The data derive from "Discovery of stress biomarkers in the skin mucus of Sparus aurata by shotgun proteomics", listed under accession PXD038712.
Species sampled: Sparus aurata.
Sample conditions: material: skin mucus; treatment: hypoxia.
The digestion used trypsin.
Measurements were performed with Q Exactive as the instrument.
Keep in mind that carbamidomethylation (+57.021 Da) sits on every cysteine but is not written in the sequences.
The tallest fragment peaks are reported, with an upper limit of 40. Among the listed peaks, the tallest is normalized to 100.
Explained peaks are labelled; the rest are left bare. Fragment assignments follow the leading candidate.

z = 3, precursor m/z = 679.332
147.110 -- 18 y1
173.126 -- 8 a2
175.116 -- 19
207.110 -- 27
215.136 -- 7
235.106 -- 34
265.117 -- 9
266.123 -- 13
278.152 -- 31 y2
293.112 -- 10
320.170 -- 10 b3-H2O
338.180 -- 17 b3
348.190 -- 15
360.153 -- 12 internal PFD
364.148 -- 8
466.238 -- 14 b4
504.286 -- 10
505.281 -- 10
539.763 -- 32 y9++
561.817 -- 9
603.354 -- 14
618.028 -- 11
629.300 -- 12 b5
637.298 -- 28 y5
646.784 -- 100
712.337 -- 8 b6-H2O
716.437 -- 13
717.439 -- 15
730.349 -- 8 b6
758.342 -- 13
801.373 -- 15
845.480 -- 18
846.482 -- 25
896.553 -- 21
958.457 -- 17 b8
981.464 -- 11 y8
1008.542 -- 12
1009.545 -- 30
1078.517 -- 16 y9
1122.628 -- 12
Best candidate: SLHQYTLDPSEKPFDMK
P(correct): 99%
Alternatives: -
Explained intensity: 34%
Backbone bonds with an ion: 9 of 16
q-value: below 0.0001
Source protein: Coatomer subunit gamma (COPG2, A0A671Z1E9)
Protein positions: 561-577
Taxon: Sparus aurata
Order taken from the database: S1-H3, L7-D8, S10-K12, P13-D15
Probable co-eluting peptide: SFLYEIVSNKR [z=2] - y1 175.116, b2 235.106, b3 348.190, y4 504.286, y5 603.354, y6 716.437, y7 845.480, y8 1008.542